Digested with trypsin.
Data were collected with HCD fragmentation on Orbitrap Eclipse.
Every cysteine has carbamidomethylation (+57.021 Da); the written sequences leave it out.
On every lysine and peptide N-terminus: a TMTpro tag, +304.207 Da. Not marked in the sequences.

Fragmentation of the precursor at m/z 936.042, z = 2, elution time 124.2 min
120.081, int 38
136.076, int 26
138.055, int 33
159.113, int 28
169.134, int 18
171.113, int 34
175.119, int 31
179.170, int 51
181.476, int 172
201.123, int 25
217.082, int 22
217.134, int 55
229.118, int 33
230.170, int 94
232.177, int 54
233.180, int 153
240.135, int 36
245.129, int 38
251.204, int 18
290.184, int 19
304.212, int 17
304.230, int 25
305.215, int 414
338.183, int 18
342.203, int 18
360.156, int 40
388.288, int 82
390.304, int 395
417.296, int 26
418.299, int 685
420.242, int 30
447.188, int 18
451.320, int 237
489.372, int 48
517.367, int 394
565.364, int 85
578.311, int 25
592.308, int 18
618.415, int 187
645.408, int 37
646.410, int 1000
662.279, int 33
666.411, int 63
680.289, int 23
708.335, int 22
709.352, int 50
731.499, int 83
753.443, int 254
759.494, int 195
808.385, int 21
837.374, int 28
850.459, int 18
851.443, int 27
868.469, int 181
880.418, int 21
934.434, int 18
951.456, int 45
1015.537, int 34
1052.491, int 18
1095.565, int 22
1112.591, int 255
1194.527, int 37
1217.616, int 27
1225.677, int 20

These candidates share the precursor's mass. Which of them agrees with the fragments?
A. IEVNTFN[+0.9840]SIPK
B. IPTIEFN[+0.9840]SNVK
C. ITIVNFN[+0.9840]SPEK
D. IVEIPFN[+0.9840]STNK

D: IVEIPFN[+0.9840]STNK. Ion matches (b and y): 4 for A, 2 for B, 3 for C and 12 for D.

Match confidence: 99%
Peak annotations: y1 at 451.320, y2 at 565.364, y3 at 666.411, y4 at 753.443, y5 at 868.469, y6 at 1015.537, y7 at 1112.591, y8 at 1225.677, b1 at 418.299, b2 at 517.367, b3 at 646.410, b4 at 759.494, y5-H2O at 850.459, y5-NH3 at 851.443, y7-NH3 at 1095.565, a1 at 390.304, a2 at 489.372, a3 at 618.415, a4 at 731.499, int. VE-CO at 201.123, int. PF-CO at 217.134, int. VE at 229.118, int. PF at 245.129, int. VEI at 342.203, int. PFN[+0.9840] at 360.156, int. PFN[+0.9840]S at 447.188, int. PFN[+0.9840]STN at 662.279, imm F at 120.081, tag ion at 305.215